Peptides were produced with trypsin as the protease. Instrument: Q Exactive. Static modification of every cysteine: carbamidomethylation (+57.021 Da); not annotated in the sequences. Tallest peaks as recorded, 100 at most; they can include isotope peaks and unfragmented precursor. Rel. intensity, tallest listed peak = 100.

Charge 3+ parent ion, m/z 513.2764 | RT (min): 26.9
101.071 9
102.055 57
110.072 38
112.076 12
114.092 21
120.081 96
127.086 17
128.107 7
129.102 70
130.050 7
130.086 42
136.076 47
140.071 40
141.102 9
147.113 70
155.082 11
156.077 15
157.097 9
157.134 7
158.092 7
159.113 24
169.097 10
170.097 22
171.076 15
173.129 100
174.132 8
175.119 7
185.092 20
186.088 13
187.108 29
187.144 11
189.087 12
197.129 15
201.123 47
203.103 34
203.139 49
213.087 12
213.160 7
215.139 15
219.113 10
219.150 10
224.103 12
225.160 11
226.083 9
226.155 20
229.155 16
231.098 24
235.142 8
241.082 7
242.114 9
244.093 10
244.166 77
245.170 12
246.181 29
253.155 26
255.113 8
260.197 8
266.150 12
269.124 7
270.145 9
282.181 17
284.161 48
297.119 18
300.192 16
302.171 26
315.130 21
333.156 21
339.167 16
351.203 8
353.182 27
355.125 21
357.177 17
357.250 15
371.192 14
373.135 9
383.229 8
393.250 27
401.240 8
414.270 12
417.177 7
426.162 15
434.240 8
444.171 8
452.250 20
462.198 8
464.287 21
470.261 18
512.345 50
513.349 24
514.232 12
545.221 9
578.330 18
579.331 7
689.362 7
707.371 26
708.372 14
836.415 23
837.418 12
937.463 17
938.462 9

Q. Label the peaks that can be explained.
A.
147.113 → y1
246.181 → y2
393.250 → y3
197.129 → y3++
464.287 → y4
578.330 → y5
707.371 → y6
836.415 → y7
937.463 → y8
187.108 → b2
300.192 → b3
401.240 → b4
129.102 → y1-H2O
130.086 → y1-NH3
229.155 → y2-NH3
689.362 → y6-H2O
169.097 → b2-H2O
282.181 → b3-H2O
383.229 → b4-H2O
470.261 → b5-H2O
159.113 → a2
284.161 → internal-SIT-H2O
297.119 → internal-ENA-H2O
302.171 → internal-SIT
315.130 → internal-ENA
333.156 → internal-NAF
355.125 → internal-EEN-H2O
373.135 → internal-EEN
444.171 → internal-EENA
462.198 → internal-ENAF
102.055 → imm E
120.081 → imm F
579.331 → y5 M+1
708.372 → y6 M+1
837.418 → y7 M+1
938.462 → y8 M+1

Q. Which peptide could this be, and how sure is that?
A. VSITSITEENAFVK, probability 0.99